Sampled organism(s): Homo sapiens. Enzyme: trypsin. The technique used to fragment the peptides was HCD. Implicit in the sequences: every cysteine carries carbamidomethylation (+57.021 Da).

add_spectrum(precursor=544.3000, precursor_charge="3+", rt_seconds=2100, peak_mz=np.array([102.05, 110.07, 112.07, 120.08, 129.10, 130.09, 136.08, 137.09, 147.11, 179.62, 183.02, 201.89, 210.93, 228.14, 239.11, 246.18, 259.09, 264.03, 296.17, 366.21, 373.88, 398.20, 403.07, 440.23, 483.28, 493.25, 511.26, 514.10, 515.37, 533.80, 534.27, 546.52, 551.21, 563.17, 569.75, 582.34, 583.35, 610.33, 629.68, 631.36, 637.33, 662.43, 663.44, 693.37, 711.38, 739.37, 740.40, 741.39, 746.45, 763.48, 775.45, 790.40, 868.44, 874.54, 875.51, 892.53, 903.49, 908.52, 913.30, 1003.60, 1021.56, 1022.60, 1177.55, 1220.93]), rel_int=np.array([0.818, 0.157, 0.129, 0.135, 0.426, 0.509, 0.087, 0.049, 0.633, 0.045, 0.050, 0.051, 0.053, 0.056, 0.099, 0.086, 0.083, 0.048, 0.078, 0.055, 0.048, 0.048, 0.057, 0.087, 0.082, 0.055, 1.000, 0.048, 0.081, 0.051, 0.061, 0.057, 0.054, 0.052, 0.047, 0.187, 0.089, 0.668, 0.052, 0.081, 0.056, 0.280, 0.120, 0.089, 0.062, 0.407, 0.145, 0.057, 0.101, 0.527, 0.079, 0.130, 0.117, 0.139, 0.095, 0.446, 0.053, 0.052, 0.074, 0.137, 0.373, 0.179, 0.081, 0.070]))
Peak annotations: 102.05 is imm. E, 112.07 is a1, 120.08 is imm. F, 129.10 is y1-H2O, 130.09 is y1-NH3, 147.11 is y1, 228.14 is int(GAV), 246.18 is y2, 259.09 is int(EE), 296.17 is b2, 493.25 is b5-H2O, 511.26 is b5, 610.33 is b6, 662.43 is y5, 739.37 is b7, 746.45 is y6-NH3, 763.48 is y6, 892.53 is y7, 1021.56 is y8
Proposed peptides:
1) (+42.01)-PRSGAVEETFRIVK	0.99
Mass error: -3.5 ppm
Species: Homo sapiens
Order not fixed by the main ion series: P1-R2, S3-A5, F10-I12